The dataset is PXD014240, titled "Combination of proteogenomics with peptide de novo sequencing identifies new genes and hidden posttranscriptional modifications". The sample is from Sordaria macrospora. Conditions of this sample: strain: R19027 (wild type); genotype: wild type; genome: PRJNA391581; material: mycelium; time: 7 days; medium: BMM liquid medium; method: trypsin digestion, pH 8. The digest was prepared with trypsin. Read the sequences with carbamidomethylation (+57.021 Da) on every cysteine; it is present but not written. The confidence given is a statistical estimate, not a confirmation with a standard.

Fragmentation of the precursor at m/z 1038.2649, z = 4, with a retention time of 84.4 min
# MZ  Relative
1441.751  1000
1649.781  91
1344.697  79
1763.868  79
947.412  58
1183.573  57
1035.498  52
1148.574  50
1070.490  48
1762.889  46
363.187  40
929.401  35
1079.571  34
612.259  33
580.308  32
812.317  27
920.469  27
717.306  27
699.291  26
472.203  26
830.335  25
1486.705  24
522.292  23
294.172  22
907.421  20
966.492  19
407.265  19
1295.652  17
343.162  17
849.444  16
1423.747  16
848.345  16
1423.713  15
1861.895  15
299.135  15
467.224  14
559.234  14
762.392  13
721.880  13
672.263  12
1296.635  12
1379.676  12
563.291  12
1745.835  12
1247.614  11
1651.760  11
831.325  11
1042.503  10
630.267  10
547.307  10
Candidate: DVQESASMVPNSPAIPSHIQTENYIPPVLDASSQAITDK, fairly high, 90%
Calculated monoisotopic mass: 4149.0212 Da
Mass error: +2.2 ppm
Bond coverage: 15 of 38
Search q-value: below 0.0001
Stretches of unproven order: D1-Q3, P10-I25, P27-V28, A31-S32, S33-Q34, A35-I36, T37-K39
Fragment matches:
* 1441.751 = y14+
* 1344.697 = y13+
* 947.412 = b9+
* 1035.498 = y10+
* 1148.574 = y11+
* 363.187 = y3+
* 929.401 = b9-H2O+
* 612.259 = b6-H2O+
* 580.308 = int(PNSPAI)
* 920.469 = y9+
* 717.306 = b7+
* 699.291 = b7-H2O+
* 472.203 = b4+
* 830.335 = b8-H2O+
* 522.292 = int(PPVLD)
* 407.265 = int(IPPV)
* 343.162 = b3+
* 1423.747 = y14-H2O+
* 848.345 = b8+
* 299.135 = int(PNS)
* 467.224 = int(PNSPA)
* 559.234 = b5+
* 762.392 = y7+
* 563.291 = int(PSHIQ)
* 831.325 = b8-NH3+
* 630.267 = b6+
* 547.307 = y5+